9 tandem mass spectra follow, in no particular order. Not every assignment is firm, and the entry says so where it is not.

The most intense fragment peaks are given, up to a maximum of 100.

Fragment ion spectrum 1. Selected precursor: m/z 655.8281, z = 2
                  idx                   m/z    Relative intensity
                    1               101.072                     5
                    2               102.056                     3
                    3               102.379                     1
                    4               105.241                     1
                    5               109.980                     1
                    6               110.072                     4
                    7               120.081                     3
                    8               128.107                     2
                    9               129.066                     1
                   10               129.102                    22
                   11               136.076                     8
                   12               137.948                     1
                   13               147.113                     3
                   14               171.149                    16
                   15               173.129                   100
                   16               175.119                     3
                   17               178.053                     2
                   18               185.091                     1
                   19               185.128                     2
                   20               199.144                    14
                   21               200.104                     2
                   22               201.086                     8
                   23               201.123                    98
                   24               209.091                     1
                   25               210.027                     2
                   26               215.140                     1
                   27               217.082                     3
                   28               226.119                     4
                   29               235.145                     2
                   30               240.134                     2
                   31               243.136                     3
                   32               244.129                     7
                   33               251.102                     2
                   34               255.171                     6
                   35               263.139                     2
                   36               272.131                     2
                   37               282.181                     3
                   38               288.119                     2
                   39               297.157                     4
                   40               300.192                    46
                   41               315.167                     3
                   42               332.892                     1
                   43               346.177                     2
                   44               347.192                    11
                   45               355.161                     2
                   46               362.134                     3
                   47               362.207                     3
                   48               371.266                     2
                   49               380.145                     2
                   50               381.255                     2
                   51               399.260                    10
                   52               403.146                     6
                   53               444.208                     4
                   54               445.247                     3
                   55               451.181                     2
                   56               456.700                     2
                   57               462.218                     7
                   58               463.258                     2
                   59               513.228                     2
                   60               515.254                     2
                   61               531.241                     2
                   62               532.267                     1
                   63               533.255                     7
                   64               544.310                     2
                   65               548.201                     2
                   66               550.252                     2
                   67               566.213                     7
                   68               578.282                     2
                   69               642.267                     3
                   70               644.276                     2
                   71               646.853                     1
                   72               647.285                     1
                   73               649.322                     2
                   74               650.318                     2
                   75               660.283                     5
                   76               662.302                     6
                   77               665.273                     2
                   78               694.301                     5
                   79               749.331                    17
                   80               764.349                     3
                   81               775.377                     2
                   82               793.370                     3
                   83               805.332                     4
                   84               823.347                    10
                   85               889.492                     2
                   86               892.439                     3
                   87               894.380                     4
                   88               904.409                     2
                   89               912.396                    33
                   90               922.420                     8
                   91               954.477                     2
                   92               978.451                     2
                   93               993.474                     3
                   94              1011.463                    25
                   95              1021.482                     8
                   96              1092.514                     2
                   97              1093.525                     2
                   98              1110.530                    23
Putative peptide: TVVVYSEADKEA
Chance of being right: 0.99
Alternative assignments: none close
Precursor error: +1.1 ppm | Taxon: Burkholderia thailandensis | Measured neutral mass: 1309.642 Da
Interpreted peaks:
173.13 a2
201.12 b2
300.19 b3
912.40 y8
1011.46 y9
1110.53 y10
749.33 y7
171.15 internal-VV-CO
199.14 internal-VV
347.19 y3
399.26 b4
136.08 Imm-Y
201.09 y2-H2O
462.22 y4
533.26 y5
244.13 internal-DK
662.30 y6
403.15 internal-SEAD
894.38 y8-H2O
444.21 y4-H2O
102.06 Imm-E
217.08 internal-SE
315.17 internal-ADK
282.18 b3-H2O
362.21 internal-VVY
362.13 internal-YSE-H2O
263.14 internal-VY
371.27 a4
288.12 internal-SEA
1093.53 y10-H2O isotope
380.15 internal-YSE
451.18 internal-YSEA
544.31 b5-H2O
235.15 internal-VY-CO
1092.51 y10-H2O
251.10 internal-YS
456.70 y8++

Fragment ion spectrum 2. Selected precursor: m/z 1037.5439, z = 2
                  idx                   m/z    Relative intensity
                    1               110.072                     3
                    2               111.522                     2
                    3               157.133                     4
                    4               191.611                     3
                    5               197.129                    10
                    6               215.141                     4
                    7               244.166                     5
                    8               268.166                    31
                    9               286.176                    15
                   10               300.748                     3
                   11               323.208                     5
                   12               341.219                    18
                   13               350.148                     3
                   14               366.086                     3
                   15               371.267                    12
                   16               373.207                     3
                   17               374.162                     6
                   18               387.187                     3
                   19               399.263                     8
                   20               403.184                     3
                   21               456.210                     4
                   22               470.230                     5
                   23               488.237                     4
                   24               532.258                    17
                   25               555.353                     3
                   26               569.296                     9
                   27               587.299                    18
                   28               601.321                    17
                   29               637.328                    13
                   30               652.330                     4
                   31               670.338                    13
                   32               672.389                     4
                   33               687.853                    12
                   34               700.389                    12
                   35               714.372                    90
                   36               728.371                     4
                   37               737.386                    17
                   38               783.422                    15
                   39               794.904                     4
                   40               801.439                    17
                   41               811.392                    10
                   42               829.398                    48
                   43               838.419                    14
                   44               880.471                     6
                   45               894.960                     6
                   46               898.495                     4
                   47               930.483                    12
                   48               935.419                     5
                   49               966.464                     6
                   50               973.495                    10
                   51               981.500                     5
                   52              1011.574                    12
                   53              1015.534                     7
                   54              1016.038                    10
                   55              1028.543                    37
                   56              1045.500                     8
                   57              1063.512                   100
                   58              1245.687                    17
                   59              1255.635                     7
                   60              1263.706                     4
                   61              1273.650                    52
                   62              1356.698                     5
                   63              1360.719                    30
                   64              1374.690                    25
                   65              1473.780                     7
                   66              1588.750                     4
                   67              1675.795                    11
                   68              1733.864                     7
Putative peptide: ITAISDVTPIPHN(+0.98)GC(+57.02)RPPK
Chance of being right: 0.99
Alternative assignments: none close
Precursor error: +2.7 ppm | Taxon: Burkholderia thailandensis | Measured neutral mass: 2073.073 Da
Interpreted peaks:
1063.51 y9
714.37 y6
1273.65 y11
829.40 y7
1028.54 precursor-H2O++
268.17 b3-H2O
1360.72 b13
1374.69 y12
341.22 y3
801.44 b8
532.26 y9++
601.32 b6
737.39 y13++
1245.69 b12
286.18 b3
783.42 b8-H2O
838.42 y15++
637.33 y11++
371.27 a4
700.39 b7
930.48 y17++
1011.57 b10
687.85 y12++
197.13 b2-H2O
399.26 b4
1733.86 b16
1473.78 y13
966.46 y8
894.96 y16++
880.47 b9-H2O
374.16 internal-GC(+57.02)R
244.17 y2
323.21 y3-H2O
1356.70 y12-H2O
794.90 y14++
898.50 b9
728.37 y13-H2O++
215.14 b2
387.19 internal-AISD
373.21 internal-TAIS
110.07 Imm-H
350.15 internal-PHN(+0.98)
403.18 internal-SDVT

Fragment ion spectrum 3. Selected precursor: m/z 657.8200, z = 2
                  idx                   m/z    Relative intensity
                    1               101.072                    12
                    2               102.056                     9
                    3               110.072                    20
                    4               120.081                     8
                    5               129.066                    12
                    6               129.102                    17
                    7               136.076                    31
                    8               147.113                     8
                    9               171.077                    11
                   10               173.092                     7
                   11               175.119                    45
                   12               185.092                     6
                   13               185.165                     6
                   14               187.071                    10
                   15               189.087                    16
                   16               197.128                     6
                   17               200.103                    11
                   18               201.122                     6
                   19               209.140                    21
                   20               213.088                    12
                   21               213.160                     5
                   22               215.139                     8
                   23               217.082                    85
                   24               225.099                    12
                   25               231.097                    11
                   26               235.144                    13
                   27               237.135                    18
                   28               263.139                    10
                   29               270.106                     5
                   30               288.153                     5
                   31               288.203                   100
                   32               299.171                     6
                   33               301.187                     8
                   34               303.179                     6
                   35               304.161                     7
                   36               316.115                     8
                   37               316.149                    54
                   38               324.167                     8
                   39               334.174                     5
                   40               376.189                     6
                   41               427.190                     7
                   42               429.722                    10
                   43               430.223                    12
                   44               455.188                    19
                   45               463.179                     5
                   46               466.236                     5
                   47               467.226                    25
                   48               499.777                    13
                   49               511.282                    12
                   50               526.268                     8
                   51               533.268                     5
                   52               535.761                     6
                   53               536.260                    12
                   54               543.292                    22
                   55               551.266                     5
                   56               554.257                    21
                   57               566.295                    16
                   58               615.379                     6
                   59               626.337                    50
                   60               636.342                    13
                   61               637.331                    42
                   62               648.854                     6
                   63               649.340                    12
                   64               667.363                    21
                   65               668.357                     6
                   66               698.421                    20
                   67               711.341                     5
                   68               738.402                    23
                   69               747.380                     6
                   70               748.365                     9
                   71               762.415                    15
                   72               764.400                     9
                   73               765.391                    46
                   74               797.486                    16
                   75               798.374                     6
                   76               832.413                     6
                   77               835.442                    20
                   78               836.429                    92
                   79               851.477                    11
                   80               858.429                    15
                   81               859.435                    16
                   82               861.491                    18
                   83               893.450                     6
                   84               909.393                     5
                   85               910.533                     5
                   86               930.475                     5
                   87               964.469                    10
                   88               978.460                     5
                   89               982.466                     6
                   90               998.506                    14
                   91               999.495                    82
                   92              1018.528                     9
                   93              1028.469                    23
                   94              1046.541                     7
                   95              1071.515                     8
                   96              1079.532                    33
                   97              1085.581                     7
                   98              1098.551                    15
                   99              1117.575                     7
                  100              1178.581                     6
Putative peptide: TDVYAQAVYQ(+0.98)R
Chance of being right: 0.98
Alternative assignments: none close
Precursor error: +0.2 ppm | Taxon: Burkholderia thailandensis | Measured neutral mass: 1313.625 Da
Interpreted peaks:
836.43 y7
217.08 b2
999.50 y8
316.15 b3
765.39 y6
175.12 y1
637.33 y5
136.08 Imm-Y
467.23 y3
566.30 y4
189.09 a2
1098.55 y9
101.07 Imm-Q
748.37 y6-NH3
304.16 y2
982.47 y8-NH3
299.17 internal-QAV
334.17 internal-VYA
288.15 a3

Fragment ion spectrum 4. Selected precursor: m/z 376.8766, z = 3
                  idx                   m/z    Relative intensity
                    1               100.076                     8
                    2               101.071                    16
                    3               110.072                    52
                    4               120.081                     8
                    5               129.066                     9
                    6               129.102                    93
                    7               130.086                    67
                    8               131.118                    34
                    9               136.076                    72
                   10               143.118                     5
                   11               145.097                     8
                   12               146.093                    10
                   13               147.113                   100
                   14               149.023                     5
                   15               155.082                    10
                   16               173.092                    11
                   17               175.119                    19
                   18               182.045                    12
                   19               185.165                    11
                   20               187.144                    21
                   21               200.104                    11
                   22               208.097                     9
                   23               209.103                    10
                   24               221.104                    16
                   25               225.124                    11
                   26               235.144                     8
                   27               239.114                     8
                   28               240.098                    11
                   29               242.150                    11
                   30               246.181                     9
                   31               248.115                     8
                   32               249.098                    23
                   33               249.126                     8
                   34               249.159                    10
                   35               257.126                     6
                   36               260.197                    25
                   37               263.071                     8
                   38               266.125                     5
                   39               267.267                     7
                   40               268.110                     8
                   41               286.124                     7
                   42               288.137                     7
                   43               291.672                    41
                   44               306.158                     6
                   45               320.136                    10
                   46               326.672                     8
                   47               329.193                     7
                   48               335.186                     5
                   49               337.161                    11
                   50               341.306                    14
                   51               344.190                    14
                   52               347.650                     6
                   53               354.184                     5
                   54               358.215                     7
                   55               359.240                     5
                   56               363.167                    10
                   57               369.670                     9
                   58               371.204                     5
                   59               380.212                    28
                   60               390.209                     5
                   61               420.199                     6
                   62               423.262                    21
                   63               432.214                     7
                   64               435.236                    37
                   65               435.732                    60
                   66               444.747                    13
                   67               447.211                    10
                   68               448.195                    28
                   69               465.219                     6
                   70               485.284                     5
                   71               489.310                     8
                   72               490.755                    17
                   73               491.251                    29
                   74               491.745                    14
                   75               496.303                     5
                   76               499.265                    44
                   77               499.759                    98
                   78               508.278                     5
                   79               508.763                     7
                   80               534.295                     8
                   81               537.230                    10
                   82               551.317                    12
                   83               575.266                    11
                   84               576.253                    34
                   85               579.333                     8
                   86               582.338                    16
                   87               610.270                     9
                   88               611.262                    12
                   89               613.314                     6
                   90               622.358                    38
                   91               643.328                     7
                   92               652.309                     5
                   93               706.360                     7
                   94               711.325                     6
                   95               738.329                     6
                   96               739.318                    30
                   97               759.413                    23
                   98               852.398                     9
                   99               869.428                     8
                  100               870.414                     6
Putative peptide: LQQHAQYLK
Chance of being right: 0.99
Alternative assignments: none close
Precursor error: -0.7 ppm | Taxon: Burkholderia thailandensis | Measured neutral mass: 1127.608 Da
Interpreted peaks:
147.11 y1
499.76 y8-NH3++
129.10 y1-H2O
136.08 Imm-Y
130.09 y1-NH3
435.73 y7-NH3++
110.07 Imm-H
622.36 y5
380.21 y6++
260.20 y2
759.41 y6
423.26 y3
101.07 Imm-Q
551.32 y4
337.16 internal-QHA
242.15 b2
225.12 b2-NH3
363.17 internal-AQY
852.40 b7-NH3
534.30 y4-NH3
869.43 b7
706.36 b6
465.22 internal-QQHA
371.20 precursor-NH3+++

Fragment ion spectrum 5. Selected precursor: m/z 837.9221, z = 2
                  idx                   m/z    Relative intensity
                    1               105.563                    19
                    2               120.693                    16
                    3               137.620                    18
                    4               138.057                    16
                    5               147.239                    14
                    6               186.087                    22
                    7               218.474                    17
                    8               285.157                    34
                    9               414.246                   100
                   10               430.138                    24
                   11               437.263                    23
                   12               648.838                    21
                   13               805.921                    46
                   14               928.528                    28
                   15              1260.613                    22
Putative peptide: NAVEGTVGAM(+15.99)KADPAAR selected as M+1
Chance of being right: 0.60
Alternative assignments: none close
Measured neutral mass: 1673.830 Da (M+1 peak)
Interpreted peaks:
414.25 y4
285.16 b3
186.09 b2
1260.61 b13

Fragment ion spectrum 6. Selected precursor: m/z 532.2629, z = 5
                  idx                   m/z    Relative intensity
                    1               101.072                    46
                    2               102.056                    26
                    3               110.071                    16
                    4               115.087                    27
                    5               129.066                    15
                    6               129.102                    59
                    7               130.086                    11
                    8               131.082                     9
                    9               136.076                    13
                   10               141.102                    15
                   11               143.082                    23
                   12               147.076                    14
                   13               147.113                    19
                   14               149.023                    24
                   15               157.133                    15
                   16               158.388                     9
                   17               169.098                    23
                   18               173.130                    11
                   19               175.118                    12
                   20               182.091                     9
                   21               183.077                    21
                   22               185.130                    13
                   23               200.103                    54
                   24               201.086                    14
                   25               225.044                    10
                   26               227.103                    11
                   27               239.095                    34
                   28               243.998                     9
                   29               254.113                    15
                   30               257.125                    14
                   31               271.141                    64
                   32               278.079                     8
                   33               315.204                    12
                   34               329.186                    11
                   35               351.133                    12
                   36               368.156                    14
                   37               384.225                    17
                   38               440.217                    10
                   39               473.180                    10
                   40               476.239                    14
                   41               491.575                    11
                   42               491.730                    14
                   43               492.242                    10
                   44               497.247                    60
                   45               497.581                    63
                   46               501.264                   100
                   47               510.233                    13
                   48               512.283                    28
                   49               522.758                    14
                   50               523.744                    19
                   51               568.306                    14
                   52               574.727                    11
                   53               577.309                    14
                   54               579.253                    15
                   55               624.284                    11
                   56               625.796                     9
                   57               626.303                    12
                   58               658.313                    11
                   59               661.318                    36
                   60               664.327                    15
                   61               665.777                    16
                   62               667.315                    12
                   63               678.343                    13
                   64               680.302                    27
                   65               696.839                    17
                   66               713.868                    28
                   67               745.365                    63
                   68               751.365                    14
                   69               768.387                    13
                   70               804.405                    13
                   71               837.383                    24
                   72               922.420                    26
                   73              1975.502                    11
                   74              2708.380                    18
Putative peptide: AQALQQQQAAEPAAEAKPM(+15.99)HEQHK selected as M+1
Chance of being right: 0.75
Alternative assignments: AQALQQQQ(+0.98)AAEPAAEAKPM(+15.99)HEQHK (0.15); AQALQQQ(+0.98)QAAEPAAEAKPM(+15.99)HEQHK (0.05)
The extra dalton could be deamidation or an isotope peak.
Taxon: Burkholderia thailandensis | Measured neutral mass: 2656.278 Da (M+1 peak)
Interpreted peaks (top candidate):
271.14 b3
497.58 y13+++ isotope
745.37 y13++
497.25 y13+++
129.10 y1-H2O
200.10 b2
101.07 Imm-Q
661.32 y11++
512.28 b5
102.06 Imm-E
922.42 y7
183.08 b2-NH3
147.11 y1
384.23 b4
696.84 y12++
110.07 Imm-H
254.11 b3-NH3
568.31 internal-PAAEAK
751.37 b7-NH3
626.30 y10++ isotope
130.09 y1-NH3
440.22 internal-PAAEA
492.24 y22^5
625.80 y10++
182.09 b2-H2O

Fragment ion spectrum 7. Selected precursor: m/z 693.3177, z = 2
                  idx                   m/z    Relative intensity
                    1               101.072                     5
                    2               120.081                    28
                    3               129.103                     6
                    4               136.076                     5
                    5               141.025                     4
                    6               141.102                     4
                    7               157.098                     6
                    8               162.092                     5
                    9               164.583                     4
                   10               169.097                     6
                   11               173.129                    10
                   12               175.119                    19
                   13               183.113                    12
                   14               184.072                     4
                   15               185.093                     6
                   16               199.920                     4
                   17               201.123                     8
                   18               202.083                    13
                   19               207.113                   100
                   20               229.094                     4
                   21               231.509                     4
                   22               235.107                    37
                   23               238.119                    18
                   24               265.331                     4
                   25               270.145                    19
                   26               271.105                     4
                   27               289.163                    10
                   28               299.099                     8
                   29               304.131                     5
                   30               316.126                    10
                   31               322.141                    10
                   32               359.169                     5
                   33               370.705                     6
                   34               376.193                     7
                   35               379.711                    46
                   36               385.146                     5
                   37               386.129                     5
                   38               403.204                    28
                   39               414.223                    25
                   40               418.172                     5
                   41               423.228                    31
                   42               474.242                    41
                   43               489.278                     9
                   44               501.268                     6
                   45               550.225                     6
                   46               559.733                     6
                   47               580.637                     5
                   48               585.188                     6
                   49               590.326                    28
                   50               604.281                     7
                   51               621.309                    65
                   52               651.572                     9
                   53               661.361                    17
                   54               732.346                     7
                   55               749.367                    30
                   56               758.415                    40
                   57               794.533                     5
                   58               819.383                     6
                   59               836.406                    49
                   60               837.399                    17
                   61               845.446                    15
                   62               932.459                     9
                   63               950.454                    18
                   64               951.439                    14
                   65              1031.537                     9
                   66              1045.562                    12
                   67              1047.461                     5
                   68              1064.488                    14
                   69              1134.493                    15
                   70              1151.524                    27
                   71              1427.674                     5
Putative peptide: SFSNNSQFANNR
Chance of being right: 0.90
Alternative assignments: none close
Precursor error: +6.4 ppm | Taxon: Burkholderia thailandensis | Measured neutral mass: 1384.621 Da
Interpreted peaks:
207.11 a2
621.31 y5
836.41 y7
474.24 y4
235.11 b2
749.37 y6
403.20 y3
120.08 Imm-F
1151.52 y10
175.12 y1
950.45 y8
1134.49 y10-NH3
1064.49 y9
202.08 internal-SN
289.16 y2
322.14 b3
316.13 internal-SNN
732.35 y6-NH3
604.28 y5-NH3
819.38 y7-NH3
550.23 b5
1047.46 y9-NH3
304.13 b3-H2O
418.17 b4-H2O
101.07 Imm-Q
229.09 internal-NN
184.07 internal-SN-H2O

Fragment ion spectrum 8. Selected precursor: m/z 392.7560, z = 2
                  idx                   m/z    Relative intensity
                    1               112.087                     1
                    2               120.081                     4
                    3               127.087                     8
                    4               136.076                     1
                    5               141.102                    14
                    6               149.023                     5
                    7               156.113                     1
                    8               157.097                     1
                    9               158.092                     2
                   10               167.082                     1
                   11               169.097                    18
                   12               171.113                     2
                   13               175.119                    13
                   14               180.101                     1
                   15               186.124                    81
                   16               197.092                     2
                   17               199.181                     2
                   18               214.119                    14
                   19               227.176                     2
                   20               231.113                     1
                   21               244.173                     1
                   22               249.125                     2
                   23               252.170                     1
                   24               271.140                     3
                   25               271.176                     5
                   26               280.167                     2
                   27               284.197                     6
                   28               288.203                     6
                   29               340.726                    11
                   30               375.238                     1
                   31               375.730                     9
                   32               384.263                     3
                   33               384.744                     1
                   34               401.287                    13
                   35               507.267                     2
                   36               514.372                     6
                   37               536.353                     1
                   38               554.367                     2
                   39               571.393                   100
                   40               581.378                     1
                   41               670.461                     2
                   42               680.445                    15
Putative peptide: NVGILLR
Chance of being right: 0.99
Alternative assignments: none close
Precursor error: +1.0 ppm | Taxon: Burkholderia thailandensis | Measured neutral mass: 783.497 Da
Interpreted peaks:
571.39 y5
186.12 a2
214.12 b2
175.12 y1
401.29 y3
284.20 internal-GIL
514.37 y4
288.20 y2
271.18 y2-NH3
384.26 y3-NH3
271.14 b3
670.46 y6
227.18 internal-IL
554.37 y5-NH3
197.09 b2-NH3
199.18 internal-IL-CO
171.11 internal-GI
158.09 y1-NH3
157.10 internal-VG
112.09 Imm-R-NH3

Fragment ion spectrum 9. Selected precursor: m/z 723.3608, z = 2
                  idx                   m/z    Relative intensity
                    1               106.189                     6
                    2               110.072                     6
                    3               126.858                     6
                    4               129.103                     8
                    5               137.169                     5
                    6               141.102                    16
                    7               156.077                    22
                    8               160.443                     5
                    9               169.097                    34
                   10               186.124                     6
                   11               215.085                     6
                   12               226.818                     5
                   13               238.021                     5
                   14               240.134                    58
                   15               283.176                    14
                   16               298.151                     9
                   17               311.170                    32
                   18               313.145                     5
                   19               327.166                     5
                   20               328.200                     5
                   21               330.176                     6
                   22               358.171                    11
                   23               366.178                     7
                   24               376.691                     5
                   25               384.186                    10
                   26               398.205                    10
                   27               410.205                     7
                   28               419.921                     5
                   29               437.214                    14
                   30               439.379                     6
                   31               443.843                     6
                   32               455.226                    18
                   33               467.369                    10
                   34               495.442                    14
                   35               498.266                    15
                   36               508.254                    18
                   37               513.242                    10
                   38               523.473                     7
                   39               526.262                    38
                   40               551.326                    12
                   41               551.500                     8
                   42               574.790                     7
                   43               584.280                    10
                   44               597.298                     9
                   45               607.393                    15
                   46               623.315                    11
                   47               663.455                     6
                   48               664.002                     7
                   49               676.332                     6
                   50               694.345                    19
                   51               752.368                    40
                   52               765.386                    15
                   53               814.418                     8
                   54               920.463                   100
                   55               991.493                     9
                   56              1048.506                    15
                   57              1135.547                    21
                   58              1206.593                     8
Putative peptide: PAAASGAPAPAASGAAAH
Chance of being right: 0.99
Alternative assignments: none close
Precursor error: +0.8 ppm | Taxon: Burkholderia thailandensis | Measured neutral mass: 1444.707 Da
Interpreted peaks:
920.46 y11
240.13 b3
752.37 y9
526.26 b7
169.10 b2
311.17 b4
156.08 y1
1135.55 y14
694.35 b9
508.25 b7-H2O
455.23 b6
141.10 a2
1048.51 y13
498.27 a7
283.18 a4
437.21 b6-H2O
623.32 b8
513.24 y6
584.28 y7
398.21 b5
384.19 internal-PAASG
991.49 y12
298.15 y3
1206.59 y15
110.07 Imm-H
676.33 b9-H2O
376.69 y9++
327.17 internal-PAAS

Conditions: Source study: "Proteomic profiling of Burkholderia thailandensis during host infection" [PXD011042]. Species in the dataset: Homo sapiens and Burkholderia thailandensis. The proteins had been digested by trypsin. The instrument was Q Exactive.